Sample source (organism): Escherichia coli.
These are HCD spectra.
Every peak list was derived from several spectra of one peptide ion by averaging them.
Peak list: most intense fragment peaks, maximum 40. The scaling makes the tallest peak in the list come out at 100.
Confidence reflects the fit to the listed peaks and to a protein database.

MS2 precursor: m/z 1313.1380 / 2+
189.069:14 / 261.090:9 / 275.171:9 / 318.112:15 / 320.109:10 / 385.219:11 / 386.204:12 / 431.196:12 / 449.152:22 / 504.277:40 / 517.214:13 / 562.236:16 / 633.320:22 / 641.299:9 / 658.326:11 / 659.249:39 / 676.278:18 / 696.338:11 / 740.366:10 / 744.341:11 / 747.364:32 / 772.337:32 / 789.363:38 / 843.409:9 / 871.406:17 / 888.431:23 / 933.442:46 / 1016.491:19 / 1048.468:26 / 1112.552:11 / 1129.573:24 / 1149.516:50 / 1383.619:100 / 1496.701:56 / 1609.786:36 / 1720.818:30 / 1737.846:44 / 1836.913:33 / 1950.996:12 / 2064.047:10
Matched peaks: 275.171 -> y2; 504.277 -> y4; 633.320 -> y5; 747.364 -> y6; 933.442 -> y7; 1048.468 -> y8; 1149.516 -> y9; 1383.619 -> y11; 1496.701 -> y12; 1609.786 -> y13; 1737.846 -> y14; 1836.913 -> y15; 2064.047 -> y17; 189.069 -> b2; 320.109 -> b3; 449.152 -> b4; 562.236 -> b5; 676.278 -> b6; 789.363 -> b7; 888.431 -> b8; 1016.491 -> b9; 1129.573 -> b10; 385.219 -> y3-18; 386.204 -> y3-17; 1720.818 -> y14-17; 659.249 -> b6-17; 772.337 -> b7-17; 871.406 -> b8-17; 1112.552 -> b10-17; 261.090 -> internal ME; 318.112 -> internal GME; 431.196 -> internal GMEL
Putative peptide: MGMELNLVQLIAYTDWNETQQK (secure, 99%)
Modified residues: none
Calculated monoisotopic mass: 2624.2615 Da
Bonds covered: 17 of 21